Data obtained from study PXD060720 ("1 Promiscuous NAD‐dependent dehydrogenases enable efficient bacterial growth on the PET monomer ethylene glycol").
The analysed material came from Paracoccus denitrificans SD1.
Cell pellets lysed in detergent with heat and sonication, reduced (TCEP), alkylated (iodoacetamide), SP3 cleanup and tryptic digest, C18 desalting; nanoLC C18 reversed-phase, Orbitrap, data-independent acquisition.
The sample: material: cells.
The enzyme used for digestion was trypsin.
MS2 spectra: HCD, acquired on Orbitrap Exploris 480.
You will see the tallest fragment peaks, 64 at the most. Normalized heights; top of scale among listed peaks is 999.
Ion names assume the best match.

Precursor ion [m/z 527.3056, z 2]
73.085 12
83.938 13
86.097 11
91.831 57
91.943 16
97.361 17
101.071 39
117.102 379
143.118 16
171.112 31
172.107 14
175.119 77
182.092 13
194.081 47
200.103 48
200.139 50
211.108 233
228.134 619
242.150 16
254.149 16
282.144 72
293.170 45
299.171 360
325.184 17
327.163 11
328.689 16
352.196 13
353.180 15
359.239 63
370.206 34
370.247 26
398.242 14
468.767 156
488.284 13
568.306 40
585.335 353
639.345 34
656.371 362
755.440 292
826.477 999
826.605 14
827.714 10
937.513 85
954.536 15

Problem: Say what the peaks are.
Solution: 175.119 [y1], 359.239 [y3], 488.284 [y4], 585.335 [y5], 293.170 [y5++], 656.371 [y6], 328.689 [y6++], 755.440 [y7], 826.477 [y8], 954.536 [y9], 228.134 [b2], 299.171 [b3], 398.242 [b4], 568.306 [y5-NH3], 639.345 [y6-NH3], 937.513 [y9-NH3], 468.767 [y9-H2O++], 211.108 [b2-NH3], 282.144 [b3-NH3], 200.139 [a2], 370.247 [a4], 143.118 [int(AV-CO)], 171.112 [int(AV)], 172.107 [int(QA-CO)], 200.103 [int(QA)], 242.150 [int(AVA)], 370.206 [int(QAVA)], 86.097 [imm(L/I)], 101.071 [imm(Q)]

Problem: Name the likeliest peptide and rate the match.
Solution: VQAVAPELAR
Reliability: 99%